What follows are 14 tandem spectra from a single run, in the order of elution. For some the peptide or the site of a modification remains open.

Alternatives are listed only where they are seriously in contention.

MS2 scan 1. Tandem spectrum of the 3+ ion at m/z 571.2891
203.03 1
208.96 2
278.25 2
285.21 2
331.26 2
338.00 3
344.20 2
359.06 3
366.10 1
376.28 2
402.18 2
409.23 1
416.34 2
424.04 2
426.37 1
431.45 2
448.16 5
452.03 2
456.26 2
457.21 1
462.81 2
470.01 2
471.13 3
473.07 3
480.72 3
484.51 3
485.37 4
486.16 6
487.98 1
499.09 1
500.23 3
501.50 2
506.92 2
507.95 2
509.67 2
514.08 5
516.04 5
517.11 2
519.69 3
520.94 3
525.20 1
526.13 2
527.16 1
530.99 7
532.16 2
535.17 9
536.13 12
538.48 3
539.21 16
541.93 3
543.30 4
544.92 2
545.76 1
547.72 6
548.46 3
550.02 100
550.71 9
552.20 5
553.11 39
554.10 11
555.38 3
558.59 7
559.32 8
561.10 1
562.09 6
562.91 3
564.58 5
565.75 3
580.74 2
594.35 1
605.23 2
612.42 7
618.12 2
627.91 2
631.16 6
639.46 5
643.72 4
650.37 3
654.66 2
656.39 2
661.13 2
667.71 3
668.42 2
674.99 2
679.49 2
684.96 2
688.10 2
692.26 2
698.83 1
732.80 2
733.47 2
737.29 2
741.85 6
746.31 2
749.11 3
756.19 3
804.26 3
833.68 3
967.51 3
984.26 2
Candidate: unknown

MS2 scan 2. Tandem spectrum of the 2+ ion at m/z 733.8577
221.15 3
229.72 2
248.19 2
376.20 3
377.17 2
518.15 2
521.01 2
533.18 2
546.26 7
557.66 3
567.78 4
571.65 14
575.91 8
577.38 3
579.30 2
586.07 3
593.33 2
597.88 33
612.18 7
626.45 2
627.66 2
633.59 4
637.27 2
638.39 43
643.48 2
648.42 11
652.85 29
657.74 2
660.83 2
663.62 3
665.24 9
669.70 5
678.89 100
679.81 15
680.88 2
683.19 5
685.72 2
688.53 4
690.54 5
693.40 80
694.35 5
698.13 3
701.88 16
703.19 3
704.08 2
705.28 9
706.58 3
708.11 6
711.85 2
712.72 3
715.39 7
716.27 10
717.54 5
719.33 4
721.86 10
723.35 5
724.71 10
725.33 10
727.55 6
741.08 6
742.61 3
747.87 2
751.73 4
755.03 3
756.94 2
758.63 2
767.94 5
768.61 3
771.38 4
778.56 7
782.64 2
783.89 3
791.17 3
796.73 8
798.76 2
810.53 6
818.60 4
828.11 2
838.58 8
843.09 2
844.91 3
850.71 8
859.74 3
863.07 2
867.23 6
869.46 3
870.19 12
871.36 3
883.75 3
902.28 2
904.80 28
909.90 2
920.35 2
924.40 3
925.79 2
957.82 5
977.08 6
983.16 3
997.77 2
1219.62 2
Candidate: no peptide assigned

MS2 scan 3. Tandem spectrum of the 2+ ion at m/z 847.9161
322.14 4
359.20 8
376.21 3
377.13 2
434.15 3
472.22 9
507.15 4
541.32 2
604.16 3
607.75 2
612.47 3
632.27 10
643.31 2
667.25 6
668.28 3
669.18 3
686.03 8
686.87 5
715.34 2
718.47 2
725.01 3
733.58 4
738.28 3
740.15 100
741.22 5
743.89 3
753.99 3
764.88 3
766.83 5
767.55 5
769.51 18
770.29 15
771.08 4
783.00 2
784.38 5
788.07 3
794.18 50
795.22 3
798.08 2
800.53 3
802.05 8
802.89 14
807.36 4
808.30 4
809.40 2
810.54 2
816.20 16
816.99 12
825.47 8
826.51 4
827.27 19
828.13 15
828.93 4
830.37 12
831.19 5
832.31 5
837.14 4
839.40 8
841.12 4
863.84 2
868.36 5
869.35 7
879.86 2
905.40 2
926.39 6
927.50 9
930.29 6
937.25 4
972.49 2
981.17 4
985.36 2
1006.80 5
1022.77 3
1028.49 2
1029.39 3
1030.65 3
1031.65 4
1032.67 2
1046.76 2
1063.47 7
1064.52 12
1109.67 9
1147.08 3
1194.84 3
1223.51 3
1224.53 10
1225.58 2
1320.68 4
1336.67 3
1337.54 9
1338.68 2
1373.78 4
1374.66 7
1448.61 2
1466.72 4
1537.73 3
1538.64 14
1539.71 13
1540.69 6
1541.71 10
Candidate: [+229.1629]-ELC[+57.0215]HVC[+57.0215]C[+57.0215]MK[+229.1629] (highly likely, 90%)
Mods: a TMT 6/10/11-plex tag on the N-terminus, carbamidomethylation on C3, carbamidomethylation on C6, carbamidomethylation on C7 and a TMT 6/10/11-plex tag on K9
Intensity explained: 15%
Bonds covered: 7 of 8
Source protein: Disintegrin and metalloproteinase domain-containing protein 10 (ADAM10, O14672)
Order taken from the database: C7-M8
Explained peaks:
y4+ 827.27
b4+ 769.51
b3+ 632.27
b2+ 472.22
b1+ 359.20
y6+ 1063.47
y3+ 667.25
y5+ 926.39
b5+ 868.36
y3+ isotope 668.28
y7+ 1223.51
y8+ 1336.67
y1+ 376.21
b6+ 1028.49

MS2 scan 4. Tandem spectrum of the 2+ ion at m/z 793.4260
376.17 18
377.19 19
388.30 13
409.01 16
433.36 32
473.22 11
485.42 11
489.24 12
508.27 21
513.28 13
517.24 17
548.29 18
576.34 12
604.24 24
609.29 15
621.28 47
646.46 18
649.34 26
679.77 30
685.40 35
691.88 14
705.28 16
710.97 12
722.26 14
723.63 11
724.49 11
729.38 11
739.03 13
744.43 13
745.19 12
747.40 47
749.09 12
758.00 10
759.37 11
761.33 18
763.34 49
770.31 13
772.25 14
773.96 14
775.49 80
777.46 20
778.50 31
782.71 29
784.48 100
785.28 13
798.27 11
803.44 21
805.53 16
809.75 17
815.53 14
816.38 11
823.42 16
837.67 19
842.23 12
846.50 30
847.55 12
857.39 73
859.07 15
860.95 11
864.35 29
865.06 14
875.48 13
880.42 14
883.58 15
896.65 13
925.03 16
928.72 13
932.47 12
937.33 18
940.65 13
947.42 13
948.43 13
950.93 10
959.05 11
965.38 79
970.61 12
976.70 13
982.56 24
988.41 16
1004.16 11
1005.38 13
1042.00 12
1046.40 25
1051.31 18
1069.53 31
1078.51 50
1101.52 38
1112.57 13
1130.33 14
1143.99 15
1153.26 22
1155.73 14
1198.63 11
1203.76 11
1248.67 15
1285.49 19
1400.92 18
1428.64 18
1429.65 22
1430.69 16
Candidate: [+229.1629]-ASESPSSLIFYR (almost certain, 99%)
Mods: a TMT 6/10/11-plex tag on the N-terminus
Intensity explained: 22%
Bonds covered: 9 of 11
Source protein: FYVE, RhoGEF and PH domain-containing protein 5 (FGD5, Q6ZNL6)
Order taken from the database: P5-S6, Y11-R12
Explained peaks:
prec-H2O++ 784.48
b7-H2O+ 857.39
b9+ 1101.52
y9+ 1069.53
b4+ 604.24
y8+ 982.56
y11+ 1285.49
b3+ 517.24
b8+ 988.41
b10+ 1248.67
b6-H2O+ 770.31
b2+ 388.30
b7+ 875.48
a3+ 489.24
a4+ 576.34
y6+ 798.27
y10+ 1198.63

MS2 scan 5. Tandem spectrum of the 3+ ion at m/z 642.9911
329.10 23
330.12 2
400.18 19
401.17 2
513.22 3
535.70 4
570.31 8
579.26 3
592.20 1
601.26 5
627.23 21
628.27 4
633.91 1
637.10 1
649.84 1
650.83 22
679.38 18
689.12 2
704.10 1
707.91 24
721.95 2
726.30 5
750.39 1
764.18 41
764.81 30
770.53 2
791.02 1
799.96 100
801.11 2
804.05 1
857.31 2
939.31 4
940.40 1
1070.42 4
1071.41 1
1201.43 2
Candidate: [+229.1629]-SYVSSGEMMVGGLAPGR (almost certain, 99%)
Mods: a TMT 6/10/11-plex tag on the N-terminus
Intensity explained: 86%
Bonds covered: 9 of 16
Source protein: Glial fibrillary acidic protein (GFAP, P14136)
Order taken from the database: S1-V3, S4-E7, P15-R17
Explained peaks:
b14++ 799.96
b13++ 764.18
b12++ 707.91
y3+ 329.10
b10++ 650.83
y7+ 627.23
y4+ 400.18
b11++ 679.38
y6+ 570.31
b9++ 601.26
y8+ 726.30
b8++ 535.70
y7+ isotope 628.27
b7+ 939.31
b8+ 1070.42
b3+ 579.26
y5+ 513.22
b9+ 1201.43
y4+ isotope 401.17
b7+ isotope 940.40
b8+ isotope 1071.41

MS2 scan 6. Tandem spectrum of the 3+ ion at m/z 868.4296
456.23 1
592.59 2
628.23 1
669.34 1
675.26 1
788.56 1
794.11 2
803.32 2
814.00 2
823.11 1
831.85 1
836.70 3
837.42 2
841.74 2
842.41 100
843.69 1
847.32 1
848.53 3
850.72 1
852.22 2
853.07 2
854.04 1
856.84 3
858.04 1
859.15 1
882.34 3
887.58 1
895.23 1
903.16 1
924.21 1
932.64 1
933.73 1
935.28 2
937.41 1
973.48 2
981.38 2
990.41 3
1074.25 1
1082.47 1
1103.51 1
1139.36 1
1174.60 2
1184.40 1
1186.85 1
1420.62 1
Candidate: [+229.1629]-MASVGLSDIAM[+15.9949]DTTVTHATSHGR (more likely than not, 65%); else [+229.1629]-MASVGLSDIAMDTTVTH[+15.9949]ATSHGR (less likely, 20%)
Same sequence; the site is what is uncertain.
Source protein: Basement membrane-specific heparan sulfate proteoglycan core protein (HSPG2, P98160)
Explained peaks, assuming the first:
y8-H2O+ 848.53
b8+ 990.41

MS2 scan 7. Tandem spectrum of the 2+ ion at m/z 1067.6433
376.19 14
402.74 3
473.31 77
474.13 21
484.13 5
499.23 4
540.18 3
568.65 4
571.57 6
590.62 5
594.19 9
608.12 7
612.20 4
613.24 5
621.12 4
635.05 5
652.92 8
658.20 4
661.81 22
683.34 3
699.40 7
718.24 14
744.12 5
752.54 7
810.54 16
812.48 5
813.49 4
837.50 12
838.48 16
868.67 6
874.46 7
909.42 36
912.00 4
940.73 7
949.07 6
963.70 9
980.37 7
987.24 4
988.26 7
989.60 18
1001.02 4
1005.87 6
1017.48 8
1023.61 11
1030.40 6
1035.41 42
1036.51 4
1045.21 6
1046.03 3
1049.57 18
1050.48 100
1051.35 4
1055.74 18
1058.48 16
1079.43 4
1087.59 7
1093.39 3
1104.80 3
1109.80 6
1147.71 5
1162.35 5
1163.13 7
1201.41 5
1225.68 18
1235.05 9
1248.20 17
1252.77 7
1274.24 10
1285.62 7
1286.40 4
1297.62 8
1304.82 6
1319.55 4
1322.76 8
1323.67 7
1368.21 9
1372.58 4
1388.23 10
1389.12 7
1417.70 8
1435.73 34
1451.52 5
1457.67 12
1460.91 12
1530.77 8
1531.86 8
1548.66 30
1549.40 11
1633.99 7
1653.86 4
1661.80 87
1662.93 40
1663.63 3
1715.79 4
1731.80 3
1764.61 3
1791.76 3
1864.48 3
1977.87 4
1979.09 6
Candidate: [+229.1629]-IEGHQDAVTAALLIPK[+229.1629] (highly likely, 90%)
Mods: a TMT 6/10/11-plex tag on the N-terminus and a TMT 6/10/11-plex tag on K16
Intensity explained: 38%
Bonds covered: 8 of 15
Source protein: WD repeat and FYVE domain-containing protein 1 (WDFY1, Q8IWB7)
Order taken from the database: I1-E2, G3-D6, T9-A11
Explained peaks:
b14+ 1661.80
y2+ 473.31
y14+ 1662.93
b6+ 909.42
b12+ 1435.73
b11++ or y11-H2O++ 661.81
y2+ isotope 474.13
y10+ 1225.68
y8+ 1055.74
prec-H2O++ 1058.48
y1+ 376.19
b13-H2O+ isotope 1531.86
b13-H2O+ 1530.77
b12-H2O+ 1417.70
b7+ 980.37
y4+ 699.40
a14+ 1633.99
y5+ 812.48
b8+ 1079.43

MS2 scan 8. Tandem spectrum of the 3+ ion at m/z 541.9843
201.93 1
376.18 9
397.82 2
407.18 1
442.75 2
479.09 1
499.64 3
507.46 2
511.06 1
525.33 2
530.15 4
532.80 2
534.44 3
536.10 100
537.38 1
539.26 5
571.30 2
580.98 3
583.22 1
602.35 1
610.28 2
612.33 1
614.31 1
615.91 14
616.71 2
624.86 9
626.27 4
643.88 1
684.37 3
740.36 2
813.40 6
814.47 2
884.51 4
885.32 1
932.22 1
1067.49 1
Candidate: [+229.1629]-LDLLEANSYK[+229.1629] (almost certain, 99%)
Mods: a TMT 6/10/11-plex tag on the N-terminus and a TMT 6/10/11-plex tag on K10
Intensity explained: 83%
Bonds covered: 7 of 9
Source protein: Nostrin (NOSTRIN, Q8IVI9)
Order taken from the database: L1-L3
Explained peaks:
prec-H2O+++ 536.10
b9-H2O++ 615.91
y1+ 376.18
b9++ 624.86
b5+ 813.40
y2+ 539.26
y3+ 626.27
b6+ 884.51
b7++ 499.64
b8-H2O++ 534.44
b4+ 684.37
y4+ 740.36
b3+ 571.30
b5+ isotope 814.47
b6+ isotope 885.32

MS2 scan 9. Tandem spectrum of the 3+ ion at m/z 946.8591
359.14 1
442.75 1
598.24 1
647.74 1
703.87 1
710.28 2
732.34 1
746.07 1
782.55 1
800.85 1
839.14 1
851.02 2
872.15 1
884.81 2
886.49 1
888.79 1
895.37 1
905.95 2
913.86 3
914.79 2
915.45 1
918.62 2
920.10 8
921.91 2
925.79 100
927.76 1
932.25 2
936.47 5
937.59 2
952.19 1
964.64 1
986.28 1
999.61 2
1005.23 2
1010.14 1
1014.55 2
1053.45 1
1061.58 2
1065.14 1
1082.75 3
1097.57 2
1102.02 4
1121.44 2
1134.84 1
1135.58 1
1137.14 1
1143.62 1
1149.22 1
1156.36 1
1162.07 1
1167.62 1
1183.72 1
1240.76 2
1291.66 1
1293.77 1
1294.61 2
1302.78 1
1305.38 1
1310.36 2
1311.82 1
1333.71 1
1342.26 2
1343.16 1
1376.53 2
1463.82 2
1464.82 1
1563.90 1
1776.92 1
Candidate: [+229.1629]-EASM[+15.9949]EGIVTIVGLK[+229.1629]PETTYAVR (highly likely, 90%)
Mods: a TMT 6/10/11-plex tag on the N-terminus, oxidation on M4 and a TMT 6/10/11-plex tag on K14
Intensity explained: 3%
Bonds covered: 1 of 21
Source protein: Neural cell adhesion molecule 1 (NCAM1, P13591)
Order taken from the database: E1-K14, P15-R22
Explained peaks:
y8+ 936.47
y8+ isotope 937.59

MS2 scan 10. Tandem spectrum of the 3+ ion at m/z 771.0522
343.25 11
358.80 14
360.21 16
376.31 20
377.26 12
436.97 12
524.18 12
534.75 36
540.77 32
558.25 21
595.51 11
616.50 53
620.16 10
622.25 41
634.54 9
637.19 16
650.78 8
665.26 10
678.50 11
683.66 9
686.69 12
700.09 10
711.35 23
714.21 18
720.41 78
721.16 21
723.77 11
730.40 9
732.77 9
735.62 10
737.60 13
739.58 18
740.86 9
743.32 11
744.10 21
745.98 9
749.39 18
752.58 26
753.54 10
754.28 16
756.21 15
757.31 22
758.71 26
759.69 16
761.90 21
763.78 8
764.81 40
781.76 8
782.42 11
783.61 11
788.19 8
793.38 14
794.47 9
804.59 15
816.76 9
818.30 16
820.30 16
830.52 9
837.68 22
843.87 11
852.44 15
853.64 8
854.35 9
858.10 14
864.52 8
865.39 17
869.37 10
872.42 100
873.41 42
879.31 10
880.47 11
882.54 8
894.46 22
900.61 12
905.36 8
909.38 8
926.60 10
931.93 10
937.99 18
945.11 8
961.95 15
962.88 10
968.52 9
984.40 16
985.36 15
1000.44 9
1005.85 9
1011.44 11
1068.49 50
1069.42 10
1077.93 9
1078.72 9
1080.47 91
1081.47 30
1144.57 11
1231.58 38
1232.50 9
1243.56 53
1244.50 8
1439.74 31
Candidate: [+229.1629]-AQEWQPVYPMSQLSFDR (almost certain, 99%)
Mods: a TMT 6/10/11-plex tag on the N-terminus
Intensity explained: 47%
Bonds covered: 10 of 16
Source protein: Tyrosine-protein kinase JAK1 (JAK1, P23458)
Order taken from the database: Q2-E3, W4-Q5, P6-V7, P9-M10, S11-Q12, D16-R17
Explained peaks:
b5+ 872.42
y9+ 1080.47
y12++ 720.41
y10+ 1243.56
b8++ 616.50
b7+ 1068.49
b5+ isotope 873.41
y10++ 622.25
b8+ 1231.58
b7++ 534.75
y9++ 540.77
y12+ 1439.74
y9+ isotope 1081.47
b13++ 894.46
b3+ 558.25
b14++ 937.99
y5+ 637.19
y7+ 852.44
y4+ 524.18
b15++ 1011.44
b7+ isotope 1069.42
b5-H2O+ 854.35
b8+ isotope 1232.50
y16++ 1005.85
b10++ 730.40
y7+ isotope 853.64
y10+ isotope 1244.50

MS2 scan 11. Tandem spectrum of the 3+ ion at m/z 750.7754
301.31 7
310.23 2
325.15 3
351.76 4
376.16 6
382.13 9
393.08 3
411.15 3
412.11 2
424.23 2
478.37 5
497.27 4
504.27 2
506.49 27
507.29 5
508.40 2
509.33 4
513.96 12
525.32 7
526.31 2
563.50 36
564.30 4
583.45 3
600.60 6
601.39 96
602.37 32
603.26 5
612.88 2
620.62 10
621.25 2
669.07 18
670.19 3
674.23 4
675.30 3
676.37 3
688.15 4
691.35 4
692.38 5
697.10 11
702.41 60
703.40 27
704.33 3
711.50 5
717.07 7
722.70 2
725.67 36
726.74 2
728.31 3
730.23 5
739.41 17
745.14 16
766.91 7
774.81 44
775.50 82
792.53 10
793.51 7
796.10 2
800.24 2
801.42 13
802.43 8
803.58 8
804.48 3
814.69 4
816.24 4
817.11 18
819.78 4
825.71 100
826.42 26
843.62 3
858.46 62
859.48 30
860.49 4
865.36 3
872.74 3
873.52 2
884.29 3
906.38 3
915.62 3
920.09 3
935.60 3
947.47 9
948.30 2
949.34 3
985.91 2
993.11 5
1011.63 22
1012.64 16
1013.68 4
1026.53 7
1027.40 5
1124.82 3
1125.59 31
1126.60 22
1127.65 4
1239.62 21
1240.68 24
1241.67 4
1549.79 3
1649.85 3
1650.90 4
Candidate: [+229.1629]-DESLALPAVNPLVTPQK[+229.1629] (almost certain, 99%)
Mods: a TMT 6/10/11-plex tag on the N-terminus and a TMT 6/10/11-plex tag on K17
Intensity explained: 62%
Bonds covered: 10 of 16
Source protein: Dedicator of cytokinesis protein 9 (DOCK9, Q9BZ29)
Order taken from the database: D1-L4, A5-L6, P7-A8, V9-N10
Explained peaks:
b14++ 825.71
y3+ 601.39
b6+ 858.46
y4+ 702.41
b13++ 774.81
b12++ 725.67
y8++ or b9++ 563.50
y3+ isotope 602.37
b9+ or y8+ 1125.59
b6+ isotope 859.48
y4+ isotope 703.40
y7++ 506.49
y7+ 1011.63
b10+ 1239.62
b11++ 669.07
y7+ isotope 1012.64
y5+ 801.42
b8++ 513.96
y11++ 697.10
b10++ 620.62
y5+ isotope 802.43
b8+ 1026.53
y1+ 376.16
b8+ isotope 1027.40
b4+ 674.23
b14+ 1649.85
y2+ 504.27
y9++ 612.88

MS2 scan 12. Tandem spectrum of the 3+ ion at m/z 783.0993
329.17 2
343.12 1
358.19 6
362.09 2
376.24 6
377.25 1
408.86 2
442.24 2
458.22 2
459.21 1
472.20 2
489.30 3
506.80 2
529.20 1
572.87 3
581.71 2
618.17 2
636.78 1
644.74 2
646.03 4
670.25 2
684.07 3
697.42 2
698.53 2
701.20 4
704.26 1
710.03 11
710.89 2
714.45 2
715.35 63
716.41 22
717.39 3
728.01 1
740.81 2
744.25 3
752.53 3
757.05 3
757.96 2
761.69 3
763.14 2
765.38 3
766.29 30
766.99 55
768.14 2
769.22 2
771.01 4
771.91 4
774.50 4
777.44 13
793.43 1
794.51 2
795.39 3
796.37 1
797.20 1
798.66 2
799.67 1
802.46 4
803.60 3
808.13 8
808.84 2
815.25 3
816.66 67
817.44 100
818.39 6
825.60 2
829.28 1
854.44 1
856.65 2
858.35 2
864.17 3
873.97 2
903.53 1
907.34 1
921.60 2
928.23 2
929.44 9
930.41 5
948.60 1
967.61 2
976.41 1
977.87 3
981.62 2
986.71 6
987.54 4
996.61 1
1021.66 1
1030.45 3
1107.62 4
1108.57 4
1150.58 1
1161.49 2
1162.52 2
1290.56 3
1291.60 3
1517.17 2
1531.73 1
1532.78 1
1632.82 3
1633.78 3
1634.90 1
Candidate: [+229.1629]-VIGNMGQTMEQLTPELK[+229.1629] (almost certain, 99%)
Mods: a TMT 6/10/11-plex tag on the N-terminus and a TMT 6/10/11-plex tag on K17
Intensity explained: 46%
Bonds covered: 10 of 16
Source protein: Apolipoprotein B-100 (APOB, P04114)
Order taken from the database: G3-M5, G6-T8, Q11-L12, P14-E15
Explained peaks:
y5+ or b13++ 816.66
y4+ 715.35
b12++ 766.29
y4+ isotope 716.41
prec-H2O+++ 777.44
y10++ or b11++ 710.03
y6+ or b7+ 929.44
b13-H2O++ 808.13
b16++ 986.71
y1+ 376.24
b10++ 646.03
y12++ 802.46
b13+ 1632.82
b8+ 1030.45
b13+ isotope 1633.78
y2+ 489.30
b10+ 1290.56
b5+ 744.25
b9+ 1161.49
b1+ 329.17
y5++ 408.86
b2+ 442.24
b9+ isotope 1162.52
y2-NH3+ 472.20
y1+ isotope 377.25

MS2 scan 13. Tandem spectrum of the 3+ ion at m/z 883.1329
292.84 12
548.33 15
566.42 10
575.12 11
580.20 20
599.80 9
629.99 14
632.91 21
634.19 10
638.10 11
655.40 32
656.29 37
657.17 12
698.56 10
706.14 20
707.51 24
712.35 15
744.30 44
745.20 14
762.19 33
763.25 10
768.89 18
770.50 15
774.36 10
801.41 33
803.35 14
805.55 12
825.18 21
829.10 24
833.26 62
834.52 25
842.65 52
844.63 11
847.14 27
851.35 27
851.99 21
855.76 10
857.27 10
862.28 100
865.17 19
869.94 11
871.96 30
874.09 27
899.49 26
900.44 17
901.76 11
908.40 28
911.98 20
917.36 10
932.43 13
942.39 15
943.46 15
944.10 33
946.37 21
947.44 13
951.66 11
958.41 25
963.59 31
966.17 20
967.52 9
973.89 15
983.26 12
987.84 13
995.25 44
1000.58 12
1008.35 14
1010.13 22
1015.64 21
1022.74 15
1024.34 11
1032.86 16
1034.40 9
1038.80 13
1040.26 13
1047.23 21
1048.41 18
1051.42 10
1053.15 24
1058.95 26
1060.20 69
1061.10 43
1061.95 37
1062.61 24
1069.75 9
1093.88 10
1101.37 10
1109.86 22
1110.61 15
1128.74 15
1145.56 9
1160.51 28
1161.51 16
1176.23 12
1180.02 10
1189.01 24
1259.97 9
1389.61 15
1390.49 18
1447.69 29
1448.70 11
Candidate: [+229.1629]-M[+15.9949]RDVVLSIVNDLTIAESNC[+57.0215]PR (almost certain, 99%)
Mods: a TMT 6/10/11-plex tag on the N-terminus, oxidation on M1 and carbamidomethylation on C19
Intensity explained: 20%
Bonds covered: 8 of 20
Source protein: Collagen alpha-3(VI) chain (COL6A3, P12111)
Order taken from the database: M1-D3, V4-V9, N10-D11, E16-S17, N18-R21
Explained peaks:
y7+ 833.26
b13-H2O++ 842.65
b11++ 744.30
y14++ or b12++ 801.41
y6+ 762.19
y10+ 1160.51
b13++ 851.35
y8+ 946.37
y9+ 1047.23
y10+ isotope 1161.51
y12+ 1389.61
b15++ 943.46
y8+ isotope 947.44
y18++ 1000.58
b17++ 1051.42
y6+ isotope 763.25

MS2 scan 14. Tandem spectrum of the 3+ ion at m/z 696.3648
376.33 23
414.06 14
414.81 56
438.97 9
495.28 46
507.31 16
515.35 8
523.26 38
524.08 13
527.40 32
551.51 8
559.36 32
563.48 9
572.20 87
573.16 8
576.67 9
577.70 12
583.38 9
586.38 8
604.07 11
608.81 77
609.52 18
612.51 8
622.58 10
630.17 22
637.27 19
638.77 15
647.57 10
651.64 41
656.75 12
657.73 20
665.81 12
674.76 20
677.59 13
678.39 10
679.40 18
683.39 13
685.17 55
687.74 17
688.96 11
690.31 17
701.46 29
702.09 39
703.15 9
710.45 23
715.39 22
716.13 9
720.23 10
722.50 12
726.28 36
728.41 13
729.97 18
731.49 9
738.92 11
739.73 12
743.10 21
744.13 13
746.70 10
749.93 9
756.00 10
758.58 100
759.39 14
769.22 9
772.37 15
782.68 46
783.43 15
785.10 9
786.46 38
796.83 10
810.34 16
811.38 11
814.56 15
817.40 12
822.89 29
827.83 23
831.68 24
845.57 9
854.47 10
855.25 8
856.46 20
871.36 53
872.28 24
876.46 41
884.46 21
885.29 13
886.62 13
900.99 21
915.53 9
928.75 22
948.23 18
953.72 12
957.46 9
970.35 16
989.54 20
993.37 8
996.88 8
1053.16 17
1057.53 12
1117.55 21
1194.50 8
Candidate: [+229.1629]-MLC[+57.0215]EILQVGELPNEGR (highly likely, 90%)
Mods: a TMT 6/10/11-plex tag on the N-terminus and carbamidomethylation on C3
Intensity explained: 28%
Bonds covered: 7 of 15
Source protein: Engulfment and cell motility protein 2 (ELMO2, Q96JJ3)
Order taken from the database: M1-I5, P12-R16
Explained peaks:
b11++ 758.58
y5+ 572.20
b8++ 608.81
y6+ 685.17
y8+ 871.36
b5+ 876.46
b10++ 702.09
y8+ isotope 872.28
b7+ 1117.55
b6+ 989.54
b9++ 637.27
y9+ 970.35
y5+ isotope 573.16

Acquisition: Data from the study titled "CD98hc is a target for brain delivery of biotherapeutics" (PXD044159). This sample is of Homo sapiens origin. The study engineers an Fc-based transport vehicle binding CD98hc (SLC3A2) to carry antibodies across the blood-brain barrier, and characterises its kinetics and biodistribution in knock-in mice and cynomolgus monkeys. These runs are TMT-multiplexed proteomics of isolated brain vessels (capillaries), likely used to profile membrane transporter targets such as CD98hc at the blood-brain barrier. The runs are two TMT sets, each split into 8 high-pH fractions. Protease for the digest: trypsin. Fragment spectra were generated by CID and measured on Orbitrap Fusion. Fragment masses are of low resolution, good to about 0.5 m/z.